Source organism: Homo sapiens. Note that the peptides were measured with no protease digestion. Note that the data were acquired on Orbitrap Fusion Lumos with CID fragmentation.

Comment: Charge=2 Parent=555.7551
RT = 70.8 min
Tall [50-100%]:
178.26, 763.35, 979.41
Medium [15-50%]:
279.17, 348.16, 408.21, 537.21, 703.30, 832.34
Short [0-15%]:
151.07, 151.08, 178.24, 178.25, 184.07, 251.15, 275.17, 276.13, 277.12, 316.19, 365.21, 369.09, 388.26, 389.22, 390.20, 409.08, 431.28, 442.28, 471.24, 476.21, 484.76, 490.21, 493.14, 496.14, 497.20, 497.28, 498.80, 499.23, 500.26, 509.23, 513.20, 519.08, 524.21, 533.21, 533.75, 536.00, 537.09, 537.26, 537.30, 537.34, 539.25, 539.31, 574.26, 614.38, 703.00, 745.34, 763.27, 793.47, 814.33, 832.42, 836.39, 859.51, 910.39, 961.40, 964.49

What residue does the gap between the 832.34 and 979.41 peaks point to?
Here the gap is 147.07, a match for phenylalanine (F) with its residue mass of 147.07.

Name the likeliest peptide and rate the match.
* SLM[Oxidation]PEEEFL - 99%

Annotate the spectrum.
277.12 internal EF, 279.17 y2, 348.16 b3, 390.20 y3-H2O, 408.21 y3, 537.26 y4, 574.26 b5, 703.30 b6, 745.34 y6-H2O, 763.35 y6, 814.33 b7-H2O, 832.34 b7, 910.39 y7, 961.40 b8-H2O, 979.41 b8